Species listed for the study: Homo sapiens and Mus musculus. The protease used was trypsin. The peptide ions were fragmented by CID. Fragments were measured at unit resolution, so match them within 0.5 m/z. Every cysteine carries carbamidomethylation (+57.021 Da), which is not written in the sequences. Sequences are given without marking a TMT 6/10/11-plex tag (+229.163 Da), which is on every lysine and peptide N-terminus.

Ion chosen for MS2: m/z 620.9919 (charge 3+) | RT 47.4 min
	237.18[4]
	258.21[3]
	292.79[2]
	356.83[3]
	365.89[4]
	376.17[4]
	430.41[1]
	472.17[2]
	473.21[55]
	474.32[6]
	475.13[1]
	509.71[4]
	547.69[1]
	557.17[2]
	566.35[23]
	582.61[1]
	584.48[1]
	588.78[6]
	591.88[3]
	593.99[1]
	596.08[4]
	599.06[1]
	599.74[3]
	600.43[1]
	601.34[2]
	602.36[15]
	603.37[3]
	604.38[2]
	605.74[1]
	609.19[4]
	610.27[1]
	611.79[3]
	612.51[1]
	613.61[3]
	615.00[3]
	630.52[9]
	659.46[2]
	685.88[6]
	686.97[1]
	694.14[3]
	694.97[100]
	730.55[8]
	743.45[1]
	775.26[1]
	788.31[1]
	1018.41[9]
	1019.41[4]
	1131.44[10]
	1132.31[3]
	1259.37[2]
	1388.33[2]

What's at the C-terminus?
Lysine (K)

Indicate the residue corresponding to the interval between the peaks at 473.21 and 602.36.
Here the gap is 129.15, a match for glutamate (E) with its residue mass of 129.04.

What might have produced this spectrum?
AQTEEDDLQEPK
Estimated confidence: 99%
Runners-up: n/a

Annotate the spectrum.
694.97: b10++ | 473.21: y2 | 566.35: b8++ | 602.36: y3 | 1131.44: b8 | 1018.41: b7 | 630.52: b9++ | 730.55: y4 | 474.32: y2 isotope | 685.88: b10-H2O++ | 237.18: y2++ | 509.71: b7++ | 365.89: y4++ | 376.17: y1 | 1019.41: b7 isotope | 1132.31: b8 isotope | 603.37: y3 isotope | 615.00: parent-H2O+++ | 659.46: b4 | 788.31: b5

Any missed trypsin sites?
Missed cleavages: none.